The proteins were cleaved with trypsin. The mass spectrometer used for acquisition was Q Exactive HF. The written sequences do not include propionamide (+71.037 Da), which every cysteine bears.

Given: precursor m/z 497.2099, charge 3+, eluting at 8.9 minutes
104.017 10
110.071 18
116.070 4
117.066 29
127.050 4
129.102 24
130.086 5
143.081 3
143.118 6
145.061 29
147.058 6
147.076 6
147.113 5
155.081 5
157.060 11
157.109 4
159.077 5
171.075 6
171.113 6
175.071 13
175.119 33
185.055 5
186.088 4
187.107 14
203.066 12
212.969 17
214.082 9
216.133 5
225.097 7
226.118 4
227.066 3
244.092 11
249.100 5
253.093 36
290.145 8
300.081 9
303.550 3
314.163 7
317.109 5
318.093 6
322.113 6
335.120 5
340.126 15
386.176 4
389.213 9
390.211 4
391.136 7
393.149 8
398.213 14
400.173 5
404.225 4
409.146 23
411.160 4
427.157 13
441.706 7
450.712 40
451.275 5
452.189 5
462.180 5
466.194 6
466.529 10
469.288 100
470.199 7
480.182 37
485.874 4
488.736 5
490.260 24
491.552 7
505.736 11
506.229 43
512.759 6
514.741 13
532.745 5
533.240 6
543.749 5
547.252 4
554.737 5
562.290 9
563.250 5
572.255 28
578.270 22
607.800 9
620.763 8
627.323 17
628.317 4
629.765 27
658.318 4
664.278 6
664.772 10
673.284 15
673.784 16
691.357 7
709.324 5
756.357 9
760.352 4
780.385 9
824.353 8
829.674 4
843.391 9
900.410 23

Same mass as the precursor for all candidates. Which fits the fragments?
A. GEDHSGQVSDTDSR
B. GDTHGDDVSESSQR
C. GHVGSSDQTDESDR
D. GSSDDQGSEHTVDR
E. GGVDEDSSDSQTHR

D, i.e. GSSDDQGSEHTVDR. Series b and y, matched ions: 1 for A, 3 for B, 3 for C, 15 for D and 2 for E.

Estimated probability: 99%
Interpreted peaks:
m/z 175.119: y1
m/z 290.145: y2
m/z 389.213: y3
m/z 490.260: y4
m/z 627.323: y5
m/z 314.163: y5^2+
m/z 756.357: y6
m/z 843.391: y7
m/z 900.410: y8
m/z 450.712: y8^2+
m/z 514.741: y9^2+
m/z 572.255: y10^2+
m/z 629.765: y11^2+
m/z 673.284: y12^2+
m/z 145.061: b2
m/z 157.109: y1-18
m/z 441.706: y8-18^2+
m/z 505.736: y9-18^2+
m/z 506.229: y9-17^2+
m/z 563.250: y10-18^2+
m/z 620.763: y11-18^2+
m/z 664.278: y12-18^2+
m/z 664.772: y12-17^2+
m/z 127.050: b2-18
m/z 214.082: b3-18
m/z 117.066: a2
m/z 300.081: int(SDD-18)
m/z 318.093: int(SDD)
m/z 411.160: int(GSEH)
m/z 110.071: Imm-H
m/z 673.784: y12^2+ isotope